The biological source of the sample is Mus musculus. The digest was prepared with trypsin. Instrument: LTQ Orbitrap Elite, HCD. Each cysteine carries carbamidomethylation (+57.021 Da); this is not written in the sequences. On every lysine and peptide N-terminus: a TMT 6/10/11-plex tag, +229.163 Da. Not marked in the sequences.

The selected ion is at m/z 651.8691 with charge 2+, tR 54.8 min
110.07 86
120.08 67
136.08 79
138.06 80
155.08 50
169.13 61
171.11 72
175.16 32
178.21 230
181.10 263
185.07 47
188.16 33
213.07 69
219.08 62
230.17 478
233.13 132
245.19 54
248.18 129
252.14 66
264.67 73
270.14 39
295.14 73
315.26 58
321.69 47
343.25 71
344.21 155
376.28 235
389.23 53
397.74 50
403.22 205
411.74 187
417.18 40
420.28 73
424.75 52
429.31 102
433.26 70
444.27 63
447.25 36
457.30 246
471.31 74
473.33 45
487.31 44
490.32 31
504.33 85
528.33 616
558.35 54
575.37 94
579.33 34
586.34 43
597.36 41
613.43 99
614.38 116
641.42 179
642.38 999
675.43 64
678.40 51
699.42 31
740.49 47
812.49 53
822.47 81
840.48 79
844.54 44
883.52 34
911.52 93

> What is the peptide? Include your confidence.
NIANPTAM(ox)LL (0.99)

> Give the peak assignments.
230.17 (tag ion); 245.19 (y2); 252.14 (internal-PTA-18); 270.14 (internal-PTA); 344.21 (b1); 417.18 (internal-PTAM(ox)); 429.31 (a2); 457.30 (b2); 528.33 (b3); 597.36 (y6-64); 614.38 (a4); 642.38 (b4); 822.47 (b6-18); 840.48 (b6); 883.52 (a7); 911.52 (b7)